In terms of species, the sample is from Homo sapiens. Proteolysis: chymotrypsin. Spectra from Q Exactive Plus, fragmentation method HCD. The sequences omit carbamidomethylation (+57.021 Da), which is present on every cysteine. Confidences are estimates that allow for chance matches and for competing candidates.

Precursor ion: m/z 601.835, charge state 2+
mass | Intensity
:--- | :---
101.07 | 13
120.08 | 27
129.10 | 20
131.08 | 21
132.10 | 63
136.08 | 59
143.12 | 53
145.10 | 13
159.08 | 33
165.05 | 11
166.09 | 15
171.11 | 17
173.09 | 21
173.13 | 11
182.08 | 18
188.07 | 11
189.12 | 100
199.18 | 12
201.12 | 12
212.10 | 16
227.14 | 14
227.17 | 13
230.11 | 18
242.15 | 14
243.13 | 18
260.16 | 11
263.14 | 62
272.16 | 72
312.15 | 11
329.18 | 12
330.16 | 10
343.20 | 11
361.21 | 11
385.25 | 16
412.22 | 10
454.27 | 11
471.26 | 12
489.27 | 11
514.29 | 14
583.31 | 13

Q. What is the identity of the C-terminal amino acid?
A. The residue is leucine or isoleucine (L/I).

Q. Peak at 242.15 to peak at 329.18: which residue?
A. The residue matching the gap of 87.03 is serine (S), residue mass 87.03.

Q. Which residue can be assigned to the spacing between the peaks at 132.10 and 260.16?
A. For a gap of 128.06, the match is glutamine (Q), with residue mass 128.06.

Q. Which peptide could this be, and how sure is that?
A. QLSTIEVATQL
Estimated confidence: 95%

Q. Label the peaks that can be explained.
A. 101.07 [a1+], 132.10 [y1+], 242.15 [b2+], 243.13 [y2-NH3+], 260.16 [y2+], 272.16 [int(VAT)], 312.15 [b3-NH3+], 329.18 [b3+], 343.20 [y3-H2O+], 361.21 [y3+], 412.22 [b4-H2O+], 514.29 [y5-NH3+]

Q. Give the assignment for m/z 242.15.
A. The peak at m/z 242.15 is assigned to b2+, which represents the first 2 residues (QL), charge 1+.

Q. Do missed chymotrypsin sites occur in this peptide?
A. 1, located after L2.